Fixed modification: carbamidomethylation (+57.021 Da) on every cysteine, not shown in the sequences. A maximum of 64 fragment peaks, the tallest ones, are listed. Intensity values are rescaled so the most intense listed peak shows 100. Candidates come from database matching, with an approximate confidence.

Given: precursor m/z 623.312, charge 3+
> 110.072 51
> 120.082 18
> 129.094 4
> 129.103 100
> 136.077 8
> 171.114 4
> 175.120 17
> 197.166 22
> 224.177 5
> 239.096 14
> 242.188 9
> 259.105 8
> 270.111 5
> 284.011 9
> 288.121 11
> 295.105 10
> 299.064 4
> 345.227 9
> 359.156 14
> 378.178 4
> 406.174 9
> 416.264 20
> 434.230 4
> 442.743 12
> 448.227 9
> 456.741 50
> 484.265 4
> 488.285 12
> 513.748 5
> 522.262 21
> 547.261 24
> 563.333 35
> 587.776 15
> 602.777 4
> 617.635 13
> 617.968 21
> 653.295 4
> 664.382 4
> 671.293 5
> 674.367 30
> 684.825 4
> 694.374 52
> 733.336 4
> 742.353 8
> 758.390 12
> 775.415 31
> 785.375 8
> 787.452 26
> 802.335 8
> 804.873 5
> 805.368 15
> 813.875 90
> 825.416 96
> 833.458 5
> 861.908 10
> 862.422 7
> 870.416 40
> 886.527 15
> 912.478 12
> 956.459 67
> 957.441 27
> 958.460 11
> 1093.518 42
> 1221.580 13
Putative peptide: KIGSNFQHMMMFAGLR (99%)
PTMs: none
Molecular formula: C82H130N24O20S3
Share of listed intensity explained: 68%
Bonds covered: 12 of 15
Measured neutral mass: 1866.914 Da
Labelled peaks: 110.072 [Imm-H] | 120.082 [Imm-F] | 171.114 [IG internal] | 175.120 [y1] | 224.177 [b2-H2O] | 242.188 [b2] | 259.105 [GSN internal] | 345.227 [y3] | 406.174 [GSNF internal] | 416.264 [y4] | 448.227 [b8-NH3++] | 456.741 [b8++] | 513.748 [b9-NH3++] | 522.262 [b9++] | 547.261 [y9++] | 563.333 [y5] | 587.776 [b10++] | 602.777 [y10-NH3++] | 617.635 [parent-NH3+++] | 617.968 [parent-NH3+++ iso1] | 684.825 [y11++] | 694.374 [y6] | 733.336 [y12-NH3++] | 758.390 [b7-NH3] | 775.415 [b7] | 804.873 [y14-H2O++] | 805.368 [y14-NH3++] | 813.875 [y14++] | 825.416 [y7] | 861.908 [y15-NH3++] | 870.416 [y15++] | 912.478 [b8] | 956.459 [y8] | 1093.518 [y9] | 1221.580 [y10]

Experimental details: The sample is from Homo sapiens. Ion dissociation was performed by HCD.